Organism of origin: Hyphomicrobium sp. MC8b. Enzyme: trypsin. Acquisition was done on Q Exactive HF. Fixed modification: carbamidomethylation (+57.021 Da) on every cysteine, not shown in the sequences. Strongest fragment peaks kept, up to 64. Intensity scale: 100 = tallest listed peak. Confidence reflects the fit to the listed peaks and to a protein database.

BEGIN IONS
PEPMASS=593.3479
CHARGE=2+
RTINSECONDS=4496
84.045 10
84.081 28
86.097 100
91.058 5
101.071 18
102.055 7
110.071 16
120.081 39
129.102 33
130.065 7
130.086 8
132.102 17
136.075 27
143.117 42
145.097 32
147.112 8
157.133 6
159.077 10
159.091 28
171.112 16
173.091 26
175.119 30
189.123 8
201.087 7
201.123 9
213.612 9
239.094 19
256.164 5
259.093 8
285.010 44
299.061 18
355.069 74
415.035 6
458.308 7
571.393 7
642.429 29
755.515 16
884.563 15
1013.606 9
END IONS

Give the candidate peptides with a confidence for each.
TAEEIALALVR 99%

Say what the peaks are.
84.045 [immonium E-H2O], 86.097 [immonium L/I], 102.055 [immonium E], 145.097 [a2], 173.091 [b2], 175.119 [y1], 256.164 [internal ALA], 458.308 [y4], 571.393 [y5], 642.429 [y6], 755.515 [y7], 884.563 [y8], 1013.606 [y9]